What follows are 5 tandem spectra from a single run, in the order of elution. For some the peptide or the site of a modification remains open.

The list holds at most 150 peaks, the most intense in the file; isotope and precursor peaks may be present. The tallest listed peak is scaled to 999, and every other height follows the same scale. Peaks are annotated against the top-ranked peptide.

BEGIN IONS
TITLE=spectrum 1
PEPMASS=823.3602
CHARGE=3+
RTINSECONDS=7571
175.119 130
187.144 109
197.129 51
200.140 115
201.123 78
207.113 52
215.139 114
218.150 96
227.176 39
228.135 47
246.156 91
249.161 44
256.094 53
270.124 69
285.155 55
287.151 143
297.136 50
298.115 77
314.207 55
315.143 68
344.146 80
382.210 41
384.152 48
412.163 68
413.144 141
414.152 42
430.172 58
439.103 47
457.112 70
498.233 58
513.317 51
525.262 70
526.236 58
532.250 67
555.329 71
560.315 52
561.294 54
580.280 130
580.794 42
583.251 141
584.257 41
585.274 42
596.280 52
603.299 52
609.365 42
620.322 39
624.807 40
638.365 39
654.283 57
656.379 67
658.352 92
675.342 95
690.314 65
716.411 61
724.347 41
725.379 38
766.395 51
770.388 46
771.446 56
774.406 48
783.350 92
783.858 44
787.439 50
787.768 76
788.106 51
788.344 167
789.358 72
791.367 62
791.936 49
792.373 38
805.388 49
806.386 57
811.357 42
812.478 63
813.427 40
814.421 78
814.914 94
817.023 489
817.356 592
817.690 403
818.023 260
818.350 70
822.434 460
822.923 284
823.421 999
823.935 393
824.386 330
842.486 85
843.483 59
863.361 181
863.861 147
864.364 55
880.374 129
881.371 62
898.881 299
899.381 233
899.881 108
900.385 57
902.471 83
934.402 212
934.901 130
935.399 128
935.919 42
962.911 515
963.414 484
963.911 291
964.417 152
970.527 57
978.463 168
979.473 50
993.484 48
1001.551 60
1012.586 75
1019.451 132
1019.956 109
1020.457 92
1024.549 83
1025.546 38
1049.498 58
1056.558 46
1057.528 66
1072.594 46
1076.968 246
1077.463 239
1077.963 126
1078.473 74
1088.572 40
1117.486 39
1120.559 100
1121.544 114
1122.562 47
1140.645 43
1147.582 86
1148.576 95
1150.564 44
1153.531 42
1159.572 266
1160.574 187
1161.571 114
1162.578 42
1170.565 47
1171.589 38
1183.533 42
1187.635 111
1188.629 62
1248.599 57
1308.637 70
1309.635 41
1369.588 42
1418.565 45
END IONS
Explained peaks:
- 218.150: y2 +AK
- 560.315: y5 +RGE
- 675.342: y6 +D
- 774.406: y7 +V
- 902.471: y8 +Q
- 1088.572: y10 +SV
- 1248.599: y11 +C(+57.02)
- 624.807: y11++
- 783.350: y14++ +SDD
- 863.361: y15++ +C(+57.02)
- 898.881: y16++ +A
- 934.402: y17++ +A
- 962.911: y18++ +G
- 1019.451: y19++ +L
- 1076.968: y20++ +D
- 315.143: b2 +QW
- 430.172: b3 +D
- 200.140: y2-H2O
- 201.123: y2-NH3
- 297.136: b2-H2O
- 298.115: b2-NH3
- 412.163: b3-H2O
- 413.144: b3-NH3
- 526.236: b4-NH3
- 583.251: b5-NH3
- 654.283: b6-NH3
- 724.347: b7-H2O
- 287.151: a2
- 817.023: precursor-H2O+++
- 228.135: int. VQ
- 414.152: b3-NH3 iso1
- 584.257: b5-NH3 iso1
- 783.858: y14++ iso1
- 817.356: precursor-H2O+++ iso1
- 817.690: precursor-H2O+++ iso2
- 818.023: precursor-H2O+++ iso3
- 863.861: y15++ iso1
- 864.364: y15++ iso2
- 899.381: y16++ iso1
- 899.881: y16++ iso2
- 900.385: y16++ iso3
- 934.901: y17++ iso1
- 935.399: y17++ iso2
- 963.414: y18++ iso1
- 963.911: y18++ iso2
- 964.417: y18++ iso3
- 1019.956: y19++ iso1
- 1020.457: y19++ iso2
- 1077.463: y20++ iso1
- 1077.963: y20++ iso2
- 1078.473: y20++ iso3
Call: QWDLGAAC(+57.02)SDDC(+57.02)SVQVDRGEAK at M+1
ID confidence: 0.99
Other possibilities: n/a

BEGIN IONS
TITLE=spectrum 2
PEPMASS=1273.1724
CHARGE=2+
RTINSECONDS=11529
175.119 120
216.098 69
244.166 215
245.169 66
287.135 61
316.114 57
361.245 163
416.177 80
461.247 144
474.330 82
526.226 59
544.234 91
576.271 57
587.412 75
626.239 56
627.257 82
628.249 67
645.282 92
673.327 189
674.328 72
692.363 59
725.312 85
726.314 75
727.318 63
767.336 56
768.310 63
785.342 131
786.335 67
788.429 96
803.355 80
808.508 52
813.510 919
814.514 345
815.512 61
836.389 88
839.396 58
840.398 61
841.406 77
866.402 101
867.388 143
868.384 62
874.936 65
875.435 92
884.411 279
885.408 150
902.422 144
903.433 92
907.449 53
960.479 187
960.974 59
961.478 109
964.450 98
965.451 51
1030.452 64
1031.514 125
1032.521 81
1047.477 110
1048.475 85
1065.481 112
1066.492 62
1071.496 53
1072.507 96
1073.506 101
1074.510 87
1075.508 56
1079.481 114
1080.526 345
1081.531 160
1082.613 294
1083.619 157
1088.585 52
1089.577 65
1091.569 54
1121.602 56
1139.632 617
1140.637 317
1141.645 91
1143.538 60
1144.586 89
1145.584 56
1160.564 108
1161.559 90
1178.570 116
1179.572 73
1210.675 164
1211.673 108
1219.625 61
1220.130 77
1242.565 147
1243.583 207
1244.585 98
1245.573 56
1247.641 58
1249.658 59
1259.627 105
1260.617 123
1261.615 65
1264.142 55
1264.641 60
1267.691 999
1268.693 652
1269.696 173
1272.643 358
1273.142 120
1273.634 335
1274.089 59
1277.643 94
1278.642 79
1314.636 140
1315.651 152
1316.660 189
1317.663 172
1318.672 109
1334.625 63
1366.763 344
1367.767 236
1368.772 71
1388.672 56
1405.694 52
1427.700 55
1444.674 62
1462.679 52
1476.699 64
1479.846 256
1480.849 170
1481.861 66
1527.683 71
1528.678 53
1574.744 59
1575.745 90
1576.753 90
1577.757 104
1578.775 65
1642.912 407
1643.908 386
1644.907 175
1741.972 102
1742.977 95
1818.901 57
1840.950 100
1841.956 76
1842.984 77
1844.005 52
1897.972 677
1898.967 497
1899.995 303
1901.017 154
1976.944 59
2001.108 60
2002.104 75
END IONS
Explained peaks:
- 361.245: y3 +TLK
- 474.330: y4 +L
- 587.412: y5 +L
- 813.510: y7 +PE
- 1082.613: y10 +PGD
- 1139.632: y11 +G
- 1210.675: y12 +A
- 1267.691: y13 +G
- 1366.763: y14 +V
- 1479.846: y15 +L
- 1642.912: y16 +Y
- 1741.972: y17 +V
- 2001.108: y20 +TGT
- 216.098: b2 +TN
- 287.135: b3 +A
- 416.177: b4 +E
- 544.234: b5 +Q
- 645.282: b6 +T
- 803.355: b8 +GT
- 902.422: b9 +V
- 1065.481: b10 +Y
- 1178.570: b11 +L
- 1277.643: b12 +V
- 1405.694: b14 +GA
- 526.226: b5-H2O
- 628.249: b6-NH3
- 785.342: b8-H2O
- 786.335: b8-NH3
- 884.411: b9-H2O
- 1047.477: b10-H2O
- 1160.564: b11-H2O
- 1259.627: b12-H2O
- 1260.617: b12-NH3
- 1316.660: b13-H2O
- 1388.672: b14-NH3
- 814.514: y7 iso1
- 815.512: y7 iso2
- 885.408: b9-H2O iso1
- 903.433: b9 iso1
- 1048.475: b10-H2O iso1
- 1066.492: b10 iso1
- 1083.619: y10 iso1
- 1140.637: y11 iso1
- 1141.645: y11 iso2
- 1161.559: b11-H2O iso1
- 1179.572: b11 iso1
- 1211.673: y12 iso1
- 1261.615: b12-NH3 iso1
- 1268.693: y13 iso1
- 1269.696: y13 iso2
- 1278.642: b12 iso1
- 1317.663: b13-H2O iso1
- 1318.672: b13-H2O iso2
- 1367.767: y14 iso1
- 1368.772: y14 iso2
- 1480.849: y15 iso1
- 1481.861: y15 iso2
- 1643.908: y16 iso1
- 1644.907: y16 iso2
- 1742.977: y17 iso1
- 2002.104: y20 iso1
Call: TNAEQTGTVYLVGAGPGDPELLTLK at M+1
ID confidence: 0.99
Other possibilities: n/a

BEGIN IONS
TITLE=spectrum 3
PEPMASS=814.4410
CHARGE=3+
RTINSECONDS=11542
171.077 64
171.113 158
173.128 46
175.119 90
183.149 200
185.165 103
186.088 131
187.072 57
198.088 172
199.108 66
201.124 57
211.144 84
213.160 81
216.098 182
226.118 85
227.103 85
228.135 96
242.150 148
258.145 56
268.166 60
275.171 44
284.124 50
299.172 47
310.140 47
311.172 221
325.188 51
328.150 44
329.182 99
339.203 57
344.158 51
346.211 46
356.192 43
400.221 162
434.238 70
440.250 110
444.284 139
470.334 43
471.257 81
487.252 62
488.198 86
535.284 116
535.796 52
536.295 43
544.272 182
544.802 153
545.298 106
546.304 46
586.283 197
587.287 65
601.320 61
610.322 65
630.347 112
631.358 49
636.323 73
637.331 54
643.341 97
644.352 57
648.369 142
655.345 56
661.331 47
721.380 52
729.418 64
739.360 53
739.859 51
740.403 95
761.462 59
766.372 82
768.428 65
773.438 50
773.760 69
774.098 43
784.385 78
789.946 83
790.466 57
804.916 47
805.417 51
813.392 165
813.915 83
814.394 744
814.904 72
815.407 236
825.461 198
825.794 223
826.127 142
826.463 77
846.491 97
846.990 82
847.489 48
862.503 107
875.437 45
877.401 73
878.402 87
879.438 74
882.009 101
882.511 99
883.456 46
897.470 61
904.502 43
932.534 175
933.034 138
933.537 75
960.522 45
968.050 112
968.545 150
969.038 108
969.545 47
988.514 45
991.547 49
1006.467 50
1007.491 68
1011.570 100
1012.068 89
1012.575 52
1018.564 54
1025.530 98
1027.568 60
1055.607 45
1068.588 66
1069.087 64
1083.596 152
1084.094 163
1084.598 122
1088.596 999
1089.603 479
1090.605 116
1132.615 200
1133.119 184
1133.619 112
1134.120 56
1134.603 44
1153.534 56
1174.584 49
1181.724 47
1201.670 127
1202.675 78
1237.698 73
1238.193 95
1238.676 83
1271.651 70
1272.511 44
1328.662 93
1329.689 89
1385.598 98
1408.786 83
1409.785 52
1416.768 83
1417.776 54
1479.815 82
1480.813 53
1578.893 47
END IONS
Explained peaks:
- 175.119: y1 +R
- 434.238: y4 +STA
- 535.284: y5 +T
- 648.369: y6 +L
- 862.503: y8 +TL
- 991.547: y9 +E
- 1088.596: y10 +P
- 544.802: y10++
- 1201.670: y11 +L
- 1416.768: y13 +SQ
- 216.098: b2 +(+57.02)-AS
- 329.182: b3 +I
- 400.221: b4 +A
- 471.257: b5 +A
- 586.283: b6 +D
- 784.385: b8 +PT
- 897.470: b9 +L
- 1025.530: b10 +Q
- 535.796: y10-H2O++
- 198.088: b2-H2O
- 311.172: b3-H2O
- 766.372: b8-H2O
- 284.124: int. ADP
- 310.140: int. PET-H2O
- 328.150: int. PET
- 339.203: int. QLP
- 344.158: int. QSQ
- 440.250: int. PTLQ
- 655.345: int. PTLQSQ
- 536.295: y10-H2O++ iso1
- 545.298: y10++ iso1
- 587.287: b6 iso1
- 1089.603: y10 iso1
- 1090.605: y10 iso2
- 1202.675: y11 iso1
- 1417.776: y13 iso1
Call: (+57.02)-ASIAADPTLQSQLPETLLTSTAR
ID confidence: 0.40
Other possibilities: n/a

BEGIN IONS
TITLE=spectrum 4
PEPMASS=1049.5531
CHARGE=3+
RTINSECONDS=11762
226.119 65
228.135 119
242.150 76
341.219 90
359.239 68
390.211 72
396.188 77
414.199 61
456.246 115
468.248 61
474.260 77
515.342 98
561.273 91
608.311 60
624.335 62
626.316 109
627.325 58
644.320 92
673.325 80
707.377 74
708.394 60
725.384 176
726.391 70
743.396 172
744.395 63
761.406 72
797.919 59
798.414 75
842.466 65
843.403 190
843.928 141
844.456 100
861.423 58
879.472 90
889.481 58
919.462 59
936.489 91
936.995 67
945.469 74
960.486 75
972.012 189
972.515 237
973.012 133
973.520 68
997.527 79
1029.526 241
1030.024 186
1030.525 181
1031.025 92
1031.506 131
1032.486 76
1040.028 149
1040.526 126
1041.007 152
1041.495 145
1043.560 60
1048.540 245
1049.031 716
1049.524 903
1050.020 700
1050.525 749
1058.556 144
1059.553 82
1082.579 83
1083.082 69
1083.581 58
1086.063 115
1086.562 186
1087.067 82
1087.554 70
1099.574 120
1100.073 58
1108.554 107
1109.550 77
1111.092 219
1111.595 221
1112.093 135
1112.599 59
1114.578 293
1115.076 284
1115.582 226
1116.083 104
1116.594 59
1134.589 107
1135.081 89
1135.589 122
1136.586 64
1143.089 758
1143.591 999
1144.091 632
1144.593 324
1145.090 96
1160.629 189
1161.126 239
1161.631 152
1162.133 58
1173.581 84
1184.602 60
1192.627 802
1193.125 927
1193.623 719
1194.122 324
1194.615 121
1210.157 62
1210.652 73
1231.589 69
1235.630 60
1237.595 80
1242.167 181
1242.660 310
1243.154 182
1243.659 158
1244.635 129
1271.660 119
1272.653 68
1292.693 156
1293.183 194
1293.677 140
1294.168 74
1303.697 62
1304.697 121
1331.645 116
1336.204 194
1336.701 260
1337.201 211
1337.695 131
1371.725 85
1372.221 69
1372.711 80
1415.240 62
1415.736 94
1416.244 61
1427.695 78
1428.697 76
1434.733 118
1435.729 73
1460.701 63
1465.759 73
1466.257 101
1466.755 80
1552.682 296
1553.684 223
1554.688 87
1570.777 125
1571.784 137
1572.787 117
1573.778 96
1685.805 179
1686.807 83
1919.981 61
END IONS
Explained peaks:
- 515.342: y4
- 1160.629: y11
- 624.335: y12++ +S
- 879.472: y17++
- 936.489: y18++ +N
- 972.012: y19++ +A
- 1029.526: y20++ +D
- 1086.063: y21++ +L
- 1114.578: y22++ +G
- 1143.089: y23++ +G
- 1192.627: y24++ +V
- 1242.167: y25++ +V
- 1292.693: y26++ +T
- 1336.204: y27++ +S
- 1371.725: y28++ +A
- 1415.240: y29++ +S
- 1465.759: y30++ +T
- 474.260: b5
- 761.406: b8 +STV
- 1086.562: y10-NH3
- 997.527: y20-CH4SO++
- 1082.579: y22-CH4SO++
- 1111.092: y23-CH4SO++
- 1134.589: y23-NH3++
- 1210.157: y25-CH4SO++
- 456.246: b5-H2O
- 644.320: b7-H2O
- 743.396: b8-H2O
- 842.466: b9-H2O
- 1184.602: b13-H2O
- 226.119: int. PQ
- 228.135: int. GGL
- 414.199: int. LDAN
- 744.395: b8-H2O iso1
- 936.995: y18++ iso1
- 972.515: y19++ iso1
- 973.012: y19++ iso2
- 973.520: y19++ iso3
- 1030.024: y20++ iso1
- 1030.525: y20++ iso2
- 1031.025: y20++ iso3
- 1083.082: y22-CH4SO++ iso1
- 1083.581: y22-CH4SO++ iso2
- 1111.595: y23-CH4SO++ iso1
- 1112.093: y23-CH4SO++ iso2
- 1112.599: y23-CH4SO++ iso3
- 1115.076: y22++ iso1
- 1115.582: y22++ iso2
- 1116.083: y22++ iso3
- 1143.591: y23++ iso1
- 1144.091: y23++ iso2
- 1144.593: y23++ iso3
- 1161.631: y11 iso1
- 1193.125: y24++ iso1
- 1193.623: y24++ iso2
- 1194.122: y24++ iso3
- 1210.652: y25-CH4SO++ iso1
- 1242.660: y25++ iso1
- 1243.154: y25++ iso2
- 1243.659: y25++ iso3
- 1336.701: y27++ iso1
- 1337.201: y27++ iso2
- 1337.695: y27++ iso3
- 1372.221: y28++ iso1
- 1372.711: y28++ iso2
- 1415.736: y29++ iso1
- 1416.244: y29++ iso2
- 1466.257: y30++ iso1
- 1466.755: y30++ iso2
Call: TLTSASTVVGGLDANAPQTISGAAALM(+15.99)DALRR at M+2
ID confidence: 0.99
Other possibilities: n/a

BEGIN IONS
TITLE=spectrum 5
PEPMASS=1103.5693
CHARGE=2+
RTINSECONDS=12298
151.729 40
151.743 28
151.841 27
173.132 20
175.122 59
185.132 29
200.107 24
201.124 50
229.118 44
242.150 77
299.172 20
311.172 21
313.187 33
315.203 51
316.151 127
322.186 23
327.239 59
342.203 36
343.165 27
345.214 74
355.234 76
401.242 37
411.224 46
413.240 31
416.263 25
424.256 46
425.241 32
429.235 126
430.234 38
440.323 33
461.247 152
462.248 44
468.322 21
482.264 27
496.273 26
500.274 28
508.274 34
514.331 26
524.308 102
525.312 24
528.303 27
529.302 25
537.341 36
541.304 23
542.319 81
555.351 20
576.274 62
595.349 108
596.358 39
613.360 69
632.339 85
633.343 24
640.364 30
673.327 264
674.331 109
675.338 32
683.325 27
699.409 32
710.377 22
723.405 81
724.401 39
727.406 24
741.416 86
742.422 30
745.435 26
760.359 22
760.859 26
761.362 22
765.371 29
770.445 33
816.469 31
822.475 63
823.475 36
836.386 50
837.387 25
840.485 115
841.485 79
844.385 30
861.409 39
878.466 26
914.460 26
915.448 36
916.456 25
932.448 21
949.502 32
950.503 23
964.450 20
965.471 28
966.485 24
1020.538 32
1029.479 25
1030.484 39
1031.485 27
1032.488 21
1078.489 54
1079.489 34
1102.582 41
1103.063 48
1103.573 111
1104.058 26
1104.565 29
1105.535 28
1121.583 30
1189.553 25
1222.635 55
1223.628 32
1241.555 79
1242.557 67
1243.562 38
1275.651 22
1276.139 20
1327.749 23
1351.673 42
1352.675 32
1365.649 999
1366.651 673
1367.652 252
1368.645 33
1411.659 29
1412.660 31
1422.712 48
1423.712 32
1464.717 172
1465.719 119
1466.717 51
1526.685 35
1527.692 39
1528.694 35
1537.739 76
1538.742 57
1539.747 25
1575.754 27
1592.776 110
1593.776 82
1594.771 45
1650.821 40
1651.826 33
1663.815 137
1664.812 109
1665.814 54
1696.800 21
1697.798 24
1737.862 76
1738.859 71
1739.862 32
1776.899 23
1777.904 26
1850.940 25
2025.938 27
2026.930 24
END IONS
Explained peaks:
- 175.122: y1 +R
- 416.263: y3 +QL
- 632.339: y5 +SE
- 1105.535: y9
- 1365.649: y11 +PY
- 683.325: y11++
- 1464.717: y12 +V
- 1592.776: y13 +Q
- 1663.815: y14 +A
- 1776.899: y15 +L
- 201.124: b2 +TV
- 316.151: b3 +D
- 429.235: b4 +L
- 542.319: b5 +L
- 613.360: b6 +A
- 741.416: b7 +Q
- 840.485: b8 +V
- 727.406: y6-H2O
- 1575.754: y13-NH3
- 411.224: b4-H2O
- 524.308: b5-H2O
- 595.349: b6-H2O
- 723.405: b7-H2O
- 822.475: b8-H2O
- 173.132: a2
- 401.242: a4
- 1103.063: precursor++
- 229.118: int. DL
- 242.150: int. QL
- 299.172: int. AQV
- 313.187: int. LAQ
- 342.203: int. DLL
- 413.240: int. DLLA
- 430.234: b4 iso1
- 525.312: b5-H2O iso1
- 633.343: y5 iso1
- 742.422: b7 iso1
- 823.475: b8-H2O iso1
- 841.485: b8 iso1
- 1103.573: precursor++ iso1
- 1366.651: y11 iso1
- 1367.652: y11 iso2
- 1368.645: y11 iso3
- 1465.719: y12 iso1
- 1466.717: y12 iso2
- 1593.776: y13 iso1
- 1594.771: y13 iso2
- 1664.812: y14 iso1
- 1665.814: y14 iso2
- 1777.904: y15 iso1
Call: TVDLLAQVPYC(+57.02)EAISEQLR at M+1
ID confidence: 0.99
Other possibilities: n/a

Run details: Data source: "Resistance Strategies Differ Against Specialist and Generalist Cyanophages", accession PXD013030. Conditions of this sample: organism: Synechococcus; treatment: cyanophage infection. Proteolysis was carried out with trypsin. The peptide ions were fragmented by HCD; the mass spectrometer was Q Exactive.